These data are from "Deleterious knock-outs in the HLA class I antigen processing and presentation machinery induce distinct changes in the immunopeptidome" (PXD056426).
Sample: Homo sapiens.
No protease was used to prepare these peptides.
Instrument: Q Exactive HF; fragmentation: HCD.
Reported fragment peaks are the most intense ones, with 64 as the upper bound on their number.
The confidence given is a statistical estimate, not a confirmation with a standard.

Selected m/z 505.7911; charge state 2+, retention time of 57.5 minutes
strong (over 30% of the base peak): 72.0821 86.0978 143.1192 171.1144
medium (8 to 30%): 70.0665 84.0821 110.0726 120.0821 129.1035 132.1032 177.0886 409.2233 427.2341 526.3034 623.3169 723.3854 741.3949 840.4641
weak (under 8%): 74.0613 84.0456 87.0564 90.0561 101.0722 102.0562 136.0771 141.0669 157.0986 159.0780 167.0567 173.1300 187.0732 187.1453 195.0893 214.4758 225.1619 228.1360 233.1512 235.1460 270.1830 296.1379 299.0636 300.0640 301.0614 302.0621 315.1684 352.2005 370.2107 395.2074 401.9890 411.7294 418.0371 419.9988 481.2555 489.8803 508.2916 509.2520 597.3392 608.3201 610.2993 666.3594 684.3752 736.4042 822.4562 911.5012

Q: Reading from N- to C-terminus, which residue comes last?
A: Leucine or isoleucine, written L/I.

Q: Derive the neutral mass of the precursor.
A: Take the m/z, subtract 1.00728, multiply what remains by 2, and you get 1009.568 Da.

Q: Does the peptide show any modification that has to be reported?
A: No.

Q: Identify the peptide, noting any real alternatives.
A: VAVGSAVGHTL
Conf.: almost certain, 99%
Also possible: none in contention

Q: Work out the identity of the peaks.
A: 132.1032 y1; 233.1512 y2; 370.2107 y3; 427.2341 y4; 526.3034 y5; 597.3392 y6; 684.3752 y7; 741.3949 y8; 840.4641 y9; 911.5012 y10; 171.1144 b2; 270.1830 b3; 352.2005 y3-H2O; 409.2233 y4-H2O; 508.2916 y5-H2O; 666.3594 y7-H2O; 723.3854 y8-H2O; 822.4562 y9-H2O; 411.7294 y9-H2O++; 143.1192 a2; 129.1035 int. VG-CO; 141.0669 int. SA-H2O; 157.0986 int. VG; 159.0780 int. SA; 195.0893 int. GH; 228.1360 int. AVG; 296.1379 int. GHT; 315.1684 int. AVGS; 395.2074 int. VGHT; 72.0821 imm(V); 74.0613 imm(T); 86.0978 imm(L/I); 110.0726 imm(H)

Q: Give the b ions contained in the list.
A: b2 and b3.